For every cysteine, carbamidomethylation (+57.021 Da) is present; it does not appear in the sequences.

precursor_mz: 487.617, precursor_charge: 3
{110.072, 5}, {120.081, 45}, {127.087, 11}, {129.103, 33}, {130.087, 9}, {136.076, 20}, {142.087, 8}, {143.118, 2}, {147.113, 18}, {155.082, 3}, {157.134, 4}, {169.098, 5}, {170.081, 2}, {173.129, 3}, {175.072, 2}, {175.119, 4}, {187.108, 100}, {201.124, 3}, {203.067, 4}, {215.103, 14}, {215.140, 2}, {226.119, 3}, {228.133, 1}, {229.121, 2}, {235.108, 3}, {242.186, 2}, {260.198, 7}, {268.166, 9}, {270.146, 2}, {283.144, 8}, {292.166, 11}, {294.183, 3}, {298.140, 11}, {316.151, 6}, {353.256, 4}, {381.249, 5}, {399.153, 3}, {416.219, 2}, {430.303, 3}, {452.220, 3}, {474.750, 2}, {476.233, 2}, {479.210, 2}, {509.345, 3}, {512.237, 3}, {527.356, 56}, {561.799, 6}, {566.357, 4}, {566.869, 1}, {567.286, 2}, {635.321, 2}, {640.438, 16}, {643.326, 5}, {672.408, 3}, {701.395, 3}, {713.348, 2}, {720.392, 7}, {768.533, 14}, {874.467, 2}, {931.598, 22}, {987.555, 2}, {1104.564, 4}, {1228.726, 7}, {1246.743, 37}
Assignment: DVDSIYKIPGLLK (99%)
Modified residues: none
Chemical formula: C68H113N15O20
Monoisotopic mass: 1459.8286 Da
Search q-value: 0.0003
Observed mass: 1459.829 Da
Fragment assignments: {"127.087": "PG-CO internal", "129.103": "y_1-H2O", "130.087": "y_1-NH3", "136.076": "Imm-Y", "147.113": "y_1", "155.082": "PG internal", "173.129": "SI-CO internal", "175.072": "DS-CO internal", "187.108": "a_2", "201.124": "SI internal", "203.067": "DS internal", "215.103": "b_2", "242.186": "y_2-H2O", "260.198": "y_2", "268.166": "IPG internal", "292.166": "YK internal", "298.140": "DSI-H2O internal", "316.151": "DSI internal", "381.249": "IPGL internal", "399.153": "b_4-H2O", "430.303": "y_4", "479.210": "DSIY internal", "512.237": "b_5-H2O", "527.356": "y_5", "566.357": "y_10++", "640.438": "y_6", "768.533": "y_7", "931.598": "y_8", "1228.726": "y_11-H2O", "1246.743": "y_11"}

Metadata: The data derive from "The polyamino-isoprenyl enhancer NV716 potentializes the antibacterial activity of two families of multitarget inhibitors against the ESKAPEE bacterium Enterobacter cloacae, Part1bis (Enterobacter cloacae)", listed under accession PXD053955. Source organism: Enterobacter cloacae. The proteins had been digested by trypsin. Analysis was carried out on Q Exactive Plus. Charge deconvolution was applied to those fragments whose charge was readable.